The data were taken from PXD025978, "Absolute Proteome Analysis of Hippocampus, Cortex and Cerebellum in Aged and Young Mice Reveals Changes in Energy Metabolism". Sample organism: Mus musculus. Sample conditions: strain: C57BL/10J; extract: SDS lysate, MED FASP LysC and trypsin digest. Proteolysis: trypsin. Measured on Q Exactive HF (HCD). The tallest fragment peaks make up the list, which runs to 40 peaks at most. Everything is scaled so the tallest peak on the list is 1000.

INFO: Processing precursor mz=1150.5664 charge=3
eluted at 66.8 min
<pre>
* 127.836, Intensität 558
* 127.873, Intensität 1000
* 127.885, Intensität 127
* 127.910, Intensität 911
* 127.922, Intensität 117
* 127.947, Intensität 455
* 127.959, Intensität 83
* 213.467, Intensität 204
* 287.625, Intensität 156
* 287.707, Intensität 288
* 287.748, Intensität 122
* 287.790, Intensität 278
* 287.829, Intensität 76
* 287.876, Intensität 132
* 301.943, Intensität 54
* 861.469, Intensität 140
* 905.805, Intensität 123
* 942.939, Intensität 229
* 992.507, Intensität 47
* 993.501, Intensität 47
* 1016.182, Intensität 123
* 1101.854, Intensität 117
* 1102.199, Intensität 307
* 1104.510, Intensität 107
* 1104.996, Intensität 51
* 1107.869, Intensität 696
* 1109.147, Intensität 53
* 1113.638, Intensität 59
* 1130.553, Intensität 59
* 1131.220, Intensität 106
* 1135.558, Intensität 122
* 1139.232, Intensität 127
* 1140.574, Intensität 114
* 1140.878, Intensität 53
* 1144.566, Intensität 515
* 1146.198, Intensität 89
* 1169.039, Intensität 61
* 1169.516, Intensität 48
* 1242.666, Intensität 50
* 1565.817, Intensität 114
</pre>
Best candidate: STSETTEEAFSSSVRERPPEEVAARLAQQEK
Certainty: toss-up, 60%
Observed mass: 3448.677 Da
Fragment matches: {"precursor-H2O+++": 1144.566, "b17++": 942.939, "y15++": 861.469, "y14+": 1565.817, "b20++": 1104.510, "b21++": 1169.039, "y10+": 1113.638, "y11+": 1242.666}